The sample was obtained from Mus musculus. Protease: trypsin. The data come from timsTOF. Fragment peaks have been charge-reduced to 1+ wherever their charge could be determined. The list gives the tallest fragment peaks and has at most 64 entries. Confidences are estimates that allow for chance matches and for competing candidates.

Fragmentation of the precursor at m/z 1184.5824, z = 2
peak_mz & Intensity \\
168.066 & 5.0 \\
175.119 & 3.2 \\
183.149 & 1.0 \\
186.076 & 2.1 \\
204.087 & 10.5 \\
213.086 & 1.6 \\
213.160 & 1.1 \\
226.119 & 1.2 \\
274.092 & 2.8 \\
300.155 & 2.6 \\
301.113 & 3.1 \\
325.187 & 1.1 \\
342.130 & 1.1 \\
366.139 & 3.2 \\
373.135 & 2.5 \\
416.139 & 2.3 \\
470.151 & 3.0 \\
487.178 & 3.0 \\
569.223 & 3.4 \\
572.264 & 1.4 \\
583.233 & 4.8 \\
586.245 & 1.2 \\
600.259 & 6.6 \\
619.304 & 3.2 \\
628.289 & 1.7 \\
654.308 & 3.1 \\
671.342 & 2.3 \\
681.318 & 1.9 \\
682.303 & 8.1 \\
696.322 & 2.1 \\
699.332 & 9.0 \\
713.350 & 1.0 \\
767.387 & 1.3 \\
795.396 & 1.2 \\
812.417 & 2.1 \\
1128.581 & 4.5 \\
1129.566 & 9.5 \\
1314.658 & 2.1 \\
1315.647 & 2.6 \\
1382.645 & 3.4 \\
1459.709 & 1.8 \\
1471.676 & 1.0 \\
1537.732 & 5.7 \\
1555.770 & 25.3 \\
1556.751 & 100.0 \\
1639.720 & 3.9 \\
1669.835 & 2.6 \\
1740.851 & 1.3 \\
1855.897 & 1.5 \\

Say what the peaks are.
y1 175.12, b2 213.16, internal DAI 300.16, internal NGE 301.11, internal GEDA 373.14, internal NGED 416.14, y5 619.30, b6 628.29, b7-H2O 681.32, b7-NH3 682.30, b7 699.33, b8-NH3 795.40, b8 812.42, y9 1129.57, y10 1315.65, y12 1459.71, y13 1556.75, y14 1669.84, y16 1855.90

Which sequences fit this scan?
1. IVNGEDAIPGSWPWQVSLQ[+0.9840]DR (good)

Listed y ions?
y1, y5, y9, y10, y12, y13, y14 and y16.

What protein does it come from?
Chymotrypsinogen B (Ctrb1, Q9CR35), residues 34 to 54.

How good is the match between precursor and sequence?
Compared with the calculated m/z (1184.5820), the error amounts to +0.3 ppm.

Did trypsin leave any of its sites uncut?
No, none.